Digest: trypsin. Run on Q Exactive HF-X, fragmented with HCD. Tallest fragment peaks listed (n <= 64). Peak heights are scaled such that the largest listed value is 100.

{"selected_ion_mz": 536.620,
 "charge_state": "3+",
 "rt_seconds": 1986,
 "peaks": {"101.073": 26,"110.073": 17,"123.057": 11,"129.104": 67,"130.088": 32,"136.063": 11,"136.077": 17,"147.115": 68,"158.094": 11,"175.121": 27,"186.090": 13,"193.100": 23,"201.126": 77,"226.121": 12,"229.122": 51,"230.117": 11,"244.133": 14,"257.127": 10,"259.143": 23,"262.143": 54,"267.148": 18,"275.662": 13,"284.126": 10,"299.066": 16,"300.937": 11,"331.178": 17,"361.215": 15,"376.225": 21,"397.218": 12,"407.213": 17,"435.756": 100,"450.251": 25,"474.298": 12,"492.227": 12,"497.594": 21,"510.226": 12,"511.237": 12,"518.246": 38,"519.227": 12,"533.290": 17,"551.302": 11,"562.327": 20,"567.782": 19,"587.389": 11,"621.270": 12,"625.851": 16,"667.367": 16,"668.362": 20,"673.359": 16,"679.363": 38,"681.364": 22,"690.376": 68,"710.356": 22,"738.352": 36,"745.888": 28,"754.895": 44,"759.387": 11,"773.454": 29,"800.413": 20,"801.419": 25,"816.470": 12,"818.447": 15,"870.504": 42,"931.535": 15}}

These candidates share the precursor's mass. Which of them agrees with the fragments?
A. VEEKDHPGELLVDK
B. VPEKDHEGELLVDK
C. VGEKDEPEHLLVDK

Selected: A, VEEKDHPGELLVDK.

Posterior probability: 0.99
Matched peaks: 147.12 [y1]; 262.14 [y2]; 361.22 [y3]; 474.30 [y4]; 587.39 [y5]; 773.45 [y7]; 870.50 [y8]; 435.76 [y8 2+]; 625.85 [y11 2+]; 690.38 [y12 2+]; 754.90 [y13 2+]; 229.12 [b2]; 738.35 [b6]; 511.24 [b9 2+]; 567.78 [b10 2+]; 129.10 [y1-H2O]; 130.09 [y1-NH3]; 244.13 [y2-H2O]; 681.36 [y12-H2O 2+]; 745.89 [y13-H2O 2+]; 201.13 [a2]; 710.36 [a6]; 284.13 [internal-PGE]; 110.07 [immonium H]